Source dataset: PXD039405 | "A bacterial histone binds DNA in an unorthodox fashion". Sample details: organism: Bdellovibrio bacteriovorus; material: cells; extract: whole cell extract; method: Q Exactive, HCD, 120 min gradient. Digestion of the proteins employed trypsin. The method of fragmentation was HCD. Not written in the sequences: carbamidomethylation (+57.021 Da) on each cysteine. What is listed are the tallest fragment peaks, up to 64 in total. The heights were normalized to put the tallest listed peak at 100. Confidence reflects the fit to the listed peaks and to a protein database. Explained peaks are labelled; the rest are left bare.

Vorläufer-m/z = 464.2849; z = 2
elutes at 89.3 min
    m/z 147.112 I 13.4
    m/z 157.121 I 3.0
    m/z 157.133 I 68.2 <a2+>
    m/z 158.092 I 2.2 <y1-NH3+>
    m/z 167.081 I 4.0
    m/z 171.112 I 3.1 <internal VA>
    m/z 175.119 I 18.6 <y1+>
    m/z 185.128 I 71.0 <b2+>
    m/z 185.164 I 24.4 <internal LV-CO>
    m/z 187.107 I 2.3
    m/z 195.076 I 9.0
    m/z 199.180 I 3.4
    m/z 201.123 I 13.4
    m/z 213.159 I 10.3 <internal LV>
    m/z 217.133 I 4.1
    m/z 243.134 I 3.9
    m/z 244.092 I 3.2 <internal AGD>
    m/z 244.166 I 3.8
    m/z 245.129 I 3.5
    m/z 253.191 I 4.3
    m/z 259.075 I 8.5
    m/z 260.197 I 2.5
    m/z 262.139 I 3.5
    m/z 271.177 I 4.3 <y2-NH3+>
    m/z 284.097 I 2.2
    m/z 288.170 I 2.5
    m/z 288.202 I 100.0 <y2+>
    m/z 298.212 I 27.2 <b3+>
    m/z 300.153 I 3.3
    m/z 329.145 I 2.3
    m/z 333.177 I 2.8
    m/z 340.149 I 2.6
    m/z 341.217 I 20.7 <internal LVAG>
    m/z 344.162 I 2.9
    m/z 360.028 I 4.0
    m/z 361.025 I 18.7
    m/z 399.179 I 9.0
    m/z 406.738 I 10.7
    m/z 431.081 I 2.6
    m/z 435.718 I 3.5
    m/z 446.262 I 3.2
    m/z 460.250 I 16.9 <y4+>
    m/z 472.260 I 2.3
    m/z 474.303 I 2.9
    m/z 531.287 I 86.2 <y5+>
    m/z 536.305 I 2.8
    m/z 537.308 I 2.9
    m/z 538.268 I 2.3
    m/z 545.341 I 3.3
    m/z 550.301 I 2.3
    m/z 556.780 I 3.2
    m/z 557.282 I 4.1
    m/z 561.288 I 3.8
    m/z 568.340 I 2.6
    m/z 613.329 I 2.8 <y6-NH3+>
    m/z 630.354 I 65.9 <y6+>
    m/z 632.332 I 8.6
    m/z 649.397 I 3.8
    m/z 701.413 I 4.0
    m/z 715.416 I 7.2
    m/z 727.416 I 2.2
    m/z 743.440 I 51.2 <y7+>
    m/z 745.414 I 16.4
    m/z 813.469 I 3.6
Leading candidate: ALLVAGDLR (99%)
Mods: none
Elemental formula: C41H74N12O12
Calculated mass: 926.5549 Da
Share of listed intensity explained: 71%
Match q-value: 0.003
Source protein: Uncharacterized protein (B9G79_05660, A0A1Z3N6I4)
Residues: 200-208
Organism: Bdellovibrio bacteriovorus
Measured neutral mass: 926.555 Da